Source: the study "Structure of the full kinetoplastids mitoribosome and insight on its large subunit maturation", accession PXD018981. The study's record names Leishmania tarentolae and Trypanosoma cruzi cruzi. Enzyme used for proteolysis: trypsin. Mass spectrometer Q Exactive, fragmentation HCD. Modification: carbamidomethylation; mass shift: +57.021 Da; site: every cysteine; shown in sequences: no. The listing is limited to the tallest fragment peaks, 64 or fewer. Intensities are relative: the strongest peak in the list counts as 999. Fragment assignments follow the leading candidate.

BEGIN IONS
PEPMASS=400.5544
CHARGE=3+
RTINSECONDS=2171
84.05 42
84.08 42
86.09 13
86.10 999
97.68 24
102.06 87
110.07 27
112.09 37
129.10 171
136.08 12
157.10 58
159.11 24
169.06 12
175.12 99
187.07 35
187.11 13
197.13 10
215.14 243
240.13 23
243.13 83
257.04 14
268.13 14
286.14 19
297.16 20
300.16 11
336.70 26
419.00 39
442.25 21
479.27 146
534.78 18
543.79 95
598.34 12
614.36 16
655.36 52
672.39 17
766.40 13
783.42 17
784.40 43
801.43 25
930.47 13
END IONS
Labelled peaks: {"y1 +R": 175.12, "y6": 672.39, "y6++": 336.70, "y7 +E": 801.43, "y9++ +GV": 479.27, "y10++ +E": 543.79, "b2 +IE": 243.13, "b3 +G": 300.16, "y3-NH3": 442.25, "y5-NH3": 598.34, "y6-NH3": 655.36, "y7-H2O": 783.42, "y7-NH3": 784.40, "y10-H2O++": 534.78, "a2": 215.14, "GV-CO internal": 129.10, "GV internal": 157.10, "EG-H2O internal": 169.06, "EG internal": 187.07, "EGV-H2O internal": 268.13, "EGV internal": 286.14, "Imm-E-H2O": 84.05, "Imm-L/I": 86.10, "Imm-E": 102.06, "Imm-R-NH3": 112.09}
Likeliest peptide: IEGVEGGVQRR - almost certain
Calculated mass: 1198.6418 Da
Intensity explained: 89%
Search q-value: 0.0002
Observed mass: 1198.641 Da